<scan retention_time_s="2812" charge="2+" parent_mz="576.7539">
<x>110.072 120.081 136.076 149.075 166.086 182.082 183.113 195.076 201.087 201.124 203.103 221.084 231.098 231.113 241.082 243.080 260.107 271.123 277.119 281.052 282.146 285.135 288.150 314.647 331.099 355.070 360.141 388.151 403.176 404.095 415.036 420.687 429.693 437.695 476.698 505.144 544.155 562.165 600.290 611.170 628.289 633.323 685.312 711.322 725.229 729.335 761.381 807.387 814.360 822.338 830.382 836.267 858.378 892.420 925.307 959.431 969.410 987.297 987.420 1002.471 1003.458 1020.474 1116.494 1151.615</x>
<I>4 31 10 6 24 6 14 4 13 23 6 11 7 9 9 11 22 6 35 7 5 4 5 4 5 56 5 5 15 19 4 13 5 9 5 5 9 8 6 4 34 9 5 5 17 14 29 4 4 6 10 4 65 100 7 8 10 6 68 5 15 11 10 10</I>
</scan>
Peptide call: MRDPQTEEF, 99%
Modifications: none | Monoisotopic mass: 1151.4917 Da | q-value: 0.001 | Protein: 17S U2 SnRNP complex component HTATSF1 (HTATSF1, O43719) | Position in protein: 160-168 | Taxon: Homo sapiens | Residues the ladder does not order: M1-R2, P4-Q5
Fragment matches: imm(F) at 120.081; y1 at 166.086; b2-NH3 at 271.123; y2-H2O at 277.119; b2 at 288.150; b5++ at 314.647; int(TEE) at 360.141; b3 at 403.176; b7-H2O++ at 420.687; b7++ at 429.693; a5 at 600.290; b5 at 628.289; b6-H2O at 711.322; b6 at 729.335; a7 at 830.382; b7 at 858.378; a8 at 959.431; b8-H2O at 969.410; b8 at 987.420
Probable co-eluting peptide: MQMQERDTL, charge 2, m/z 576.26; its peaks: b2 at 260.107; y5 at 633.323; y6 at 761.381; y7 at 892.420; y8 at 1020.474

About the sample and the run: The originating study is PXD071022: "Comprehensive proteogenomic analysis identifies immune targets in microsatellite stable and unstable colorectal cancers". In terms of species, the sample is from Homo sapiens. Conditions of this sample: material: primary tumor tissue (colon); clinical group: colorectal adenocarcinoma; extract: HLA class I peptides (W6/32 immunoprecipitation). The peptides went into the measurement without being digested by a protease. Instrument = Orbitrap Ascend.